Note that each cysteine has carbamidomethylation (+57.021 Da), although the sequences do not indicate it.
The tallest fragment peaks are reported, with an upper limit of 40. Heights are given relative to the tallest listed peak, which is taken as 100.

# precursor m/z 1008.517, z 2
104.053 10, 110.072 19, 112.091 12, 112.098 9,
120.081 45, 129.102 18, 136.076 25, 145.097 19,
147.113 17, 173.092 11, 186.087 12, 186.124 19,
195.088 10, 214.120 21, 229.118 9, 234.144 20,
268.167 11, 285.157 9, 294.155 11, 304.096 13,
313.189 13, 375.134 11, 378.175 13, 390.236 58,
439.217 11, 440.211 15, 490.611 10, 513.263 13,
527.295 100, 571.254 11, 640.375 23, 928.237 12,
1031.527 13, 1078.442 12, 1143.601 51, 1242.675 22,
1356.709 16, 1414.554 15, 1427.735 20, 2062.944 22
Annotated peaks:
147.113  y1 +K
234.144  y2 +S
390.236  y4 +GV
527.295  y5 +H
640.375  y6 +L
1143.601  y10
1242.675  y11 +V
1356.709  y12 +N
173.092  b2 +AT
129.102  y1-H2O
268.167  b3-H2O
440.211  b5-H2O
571.254  b6-H2O
145.097  a2
186.087  int. AN
186.124  int. NV-CO
195.088  int. HG
214.120  int. NV
229.118  int. LD
285.157  int. ANV
294.155  int. HGV
304.096  int. DGM
375.134  int. DGMA
104.053  imm(M)
110.072  imm(H)
120.081  imm(F)
Likeliest peptide: ATLDGMANVLNEFLHGVSK (prob. 99%)
Calculated monoisotopic mass: 2015.0146 Da; Share of listed intensity explained: 74%; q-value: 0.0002; Precursor neutral mass: 2015.019 Da; Order taken from the database: A1-T2, L3-A7, L10-F13, G16-V17

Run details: The protein sample was treated with trypsin for digestion. Instrument of acquisition: Q Exactive.